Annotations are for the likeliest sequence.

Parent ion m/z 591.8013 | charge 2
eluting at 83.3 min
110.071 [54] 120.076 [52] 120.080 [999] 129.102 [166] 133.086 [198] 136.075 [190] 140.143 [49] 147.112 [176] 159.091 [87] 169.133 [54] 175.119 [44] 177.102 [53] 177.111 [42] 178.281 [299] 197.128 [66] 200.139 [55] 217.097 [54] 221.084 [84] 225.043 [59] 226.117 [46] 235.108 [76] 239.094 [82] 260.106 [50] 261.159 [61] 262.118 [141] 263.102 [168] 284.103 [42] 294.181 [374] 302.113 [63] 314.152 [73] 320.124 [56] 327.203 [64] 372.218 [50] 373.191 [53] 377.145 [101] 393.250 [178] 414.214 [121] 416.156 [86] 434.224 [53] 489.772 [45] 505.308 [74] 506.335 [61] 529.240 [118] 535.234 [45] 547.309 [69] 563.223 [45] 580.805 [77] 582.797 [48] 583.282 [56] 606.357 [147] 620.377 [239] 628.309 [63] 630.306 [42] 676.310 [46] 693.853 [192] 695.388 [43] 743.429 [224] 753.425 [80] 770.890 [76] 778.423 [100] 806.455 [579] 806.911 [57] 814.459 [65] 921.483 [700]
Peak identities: 147.11 y1 +K, 294.18 y2 +F, 393.25 y3 +V, 506.34 y4 +L, 620.38 y5 +N, 806.46 y6 +W, 921.48 y7 +D, 262.12 b3 +GGF, 377.15 b4 +D, 563.22 b5 +W, 129.10 y1-18, 535.23 a5, 582.80 p-18^2, 583.28 p-17^2, 235.11 internal FD-28, 263.10 internal FD, 302.11 internal DW, 320.12 internal GFD, 327.20 internal NLV, 414.21 internal WNL, 416.16 internal DWN, 529.24 internal DWNL, 120.08 Imm-F, 159.09 Imm-W
Putative peptide: GGFDWNLVFK, 0.99
Mods: none | Calculated monoisotopic mass: 1181.5869 Da | Backbone bonds with an ion: 7 of 9 | From protein: Polypeptide N-acetylgalactosaminyltransferase 2 (GALNT2, Q10471) | Taxon: Homo sapiens | Neutral mass: 1181.588 Da | Stretches of unproven order: G1-F3

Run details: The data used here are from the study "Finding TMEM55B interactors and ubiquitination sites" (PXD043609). Organism(s): Homo sapiens. Recorded for this sample: strain: U2OS; material: cells; genotype: overexpression of TMEM55B-GFP; extract: GFP immunoprecipitation, gel bands. Proteolysis: trypsin. Instrument used: Orbitrap Fusion Lumos. Fragmentation used: HCD.